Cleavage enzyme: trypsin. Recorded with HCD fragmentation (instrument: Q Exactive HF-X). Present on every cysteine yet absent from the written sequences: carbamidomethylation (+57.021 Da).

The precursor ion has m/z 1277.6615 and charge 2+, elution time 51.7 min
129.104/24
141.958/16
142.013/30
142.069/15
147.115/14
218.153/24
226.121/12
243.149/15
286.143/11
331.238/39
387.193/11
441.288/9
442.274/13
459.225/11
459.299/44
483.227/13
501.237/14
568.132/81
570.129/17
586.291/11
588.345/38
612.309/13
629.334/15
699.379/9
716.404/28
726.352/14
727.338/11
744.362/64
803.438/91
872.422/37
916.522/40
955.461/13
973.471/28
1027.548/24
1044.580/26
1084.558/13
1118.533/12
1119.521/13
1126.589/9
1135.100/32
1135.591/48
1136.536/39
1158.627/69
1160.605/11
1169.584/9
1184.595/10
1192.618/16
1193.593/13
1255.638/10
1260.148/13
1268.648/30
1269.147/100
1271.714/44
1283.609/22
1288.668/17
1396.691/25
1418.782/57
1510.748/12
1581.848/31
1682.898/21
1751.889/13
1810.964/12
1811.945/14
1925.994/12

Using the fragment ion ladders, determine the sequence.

Given a precursor m/z of 1277.6615 and a charge of 2+, the neutral mass equals 2553.308 Da.

Starting from water plus a proton (19.018), the y series reads from the C-terminus:
y1 147.115: +128.097 = K
y2 218.153: +71.038 = A
y3 331.238: +113.085 = L/I
y4 459.299: +128.061 = Q
y5 588.345: +129.046 = E
y6 716.404: +128.059 = Q
y7 803.438: +87.034 = S
y8 916.522: +113.084 = L/I
y9 1044.580: +128.058 = Q
y10 1158.627: +114.047 = N
y11 1271.714: +113.087 = L/I
y12 1418.782: +147.068 = F
y13 1581.848: +163.066 = Y
y14 1682.898: +101.050 = T
y15 1810.964: +128.066 = Q
y16 1925.994: +115.030 = D
Gap from the last y ion to MH+: 628.32 = a stretch of undetermined residues

With a proton (1.007) as the starting point, the b ladder from the N-terminus reads:
b? 286.143: +285.136 = a gap, perhaps E + R, or V + W
b? 387.193: +101.050 = T
b? 501.237: +114.044 = N
b? 629.334: +128.097 = K
b? 744.362: +115.028 = D
b? 872.422: +128.060 = Q
b? 973.471: +101.049 = T
b? 1136.536: +163.065 = Y
b? 1283.609: +147.073 = F
b? 1396.691: +113.082 = L/I
b? 1510.748: +114.057 = N
b? 1751.889: +241.141 = a gap, perhaps L/I + Q

Combined: <gap 285.136>TNKDQTYFLNQLSQEQLAK. These steps give only the mass of each gap. Each L may be isoleucine.

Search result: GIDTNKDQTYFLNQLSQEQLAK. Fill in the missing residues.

285.136 Da is GID, whose residues add up to 285.132.
The peptide's calculated mass is 2553.271 Da.

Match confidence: almost certain, 99%
Peak annotations:
  129.104 y1-H2O
  147.115 y1
  218.153 y2
  243.149 int. NK
  286.143 b3
  331.238 y3
  387.193 b4
  441.288 y4-H2O
  442.274 y4-NH3
  459.225 int. DTNK
  459.299 y4
  483.227 b5-H2O
  501.237 b5
  588.345 y5
  612.309 b6-NH3
  629.334 b6
  699.379 y6-NH3
  716.404 y6
  726.352 b7-H2O
  727.338 b7-NH3
  744.362 b7
  803.438 y7
  872.422 b8
  916.522 y8
  955.461 b9-H2O
  973.471 b9
  1027.548 y17^2
  1044.580 y9
  1084.558 y18^2
  1118.533 b10-H2O
  1126.589 y19-NH3^2
  1135.100 y19^2
  1136.536 b10
  1158.627 y10
  1268.648 precursor-H2O^2
  1269.147 precursor-NH3^2
  1271.714 y11
  1283.609 b11
  1396.691 b12
  1418.782 y12
  1510.748 b13
  1581.848 y13
  1682.898 y14
  1751.889 b15
  1810.964 y15
  1925.994 y16